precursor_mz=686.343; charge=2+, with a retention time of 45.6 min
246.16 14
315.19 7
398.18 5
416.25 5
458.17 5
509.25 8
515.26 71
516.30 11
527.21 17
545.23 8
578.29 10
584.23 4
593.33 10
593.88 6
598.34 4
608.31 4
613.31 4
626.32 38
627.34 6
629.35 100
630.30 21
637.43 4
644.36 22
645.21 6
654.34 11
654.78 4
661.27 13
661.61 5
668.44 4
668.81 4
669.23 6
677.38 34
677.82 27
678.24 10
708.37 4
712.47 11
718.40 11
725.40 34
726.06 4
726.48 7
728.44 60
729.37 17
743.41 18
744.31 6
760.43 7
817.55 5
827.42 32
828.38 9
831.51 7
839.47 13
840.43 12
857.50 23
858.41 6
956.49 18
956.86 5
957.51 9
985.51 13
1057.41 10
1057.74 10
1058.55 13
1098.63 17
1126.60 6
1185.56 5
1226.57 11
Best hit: SVGATEVVNPGDAR - very strong
Modified residues: none
Formula: C56H94N18O22
Calculated monoisotopic mass: 1370.6790 Da
Share of listed intensity explained: 69%
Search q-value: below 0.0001
Source protein: PDZ domain-containing protein (AB1Y20_004068, A0AB34J9H9)
Species: Prymnesium parvum
Precursor neutral mass: 1370.671 Da
Order taken from the database: S1-V2, G3-A4, P10-D12, A13-R14
Fragment annotation:
246.16  y2
515.26  y5
629.35  y6
728.44  y7
827.42  y8
956.49  y9
1057.74  y10
1185.56  y12
593.33  y12^2
315.19  b4
416.25  b5
545.23  b6
644.36  b7
743.41  b8
857.50  b9
1126.60  b12
398.18  b5-H2O
527.21  b6-H2O
626.32  b7-H2O
725.40  b8-H2O
839.47  b9-H2O
677.38  precursor-H2O^2
516.30  y5 13C
630.30  y6 13C
645.21  b7 13C
729.37  y7 13C
744.31  b8 13C
828.38  y8 13C
858.41  b9 13C

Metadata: Species: Prymnesium parvum. Sample conditions: strain: 12B1; material: lyophilized cell pellet; extract: tryptic peptides (urea/SDS lysate). The proteins underwent trypsin digestion. Instrument: Orbitrap Fusion (fragmentation by CID). Fragments were measured at unit resolution, so match them within 0.5 m/z.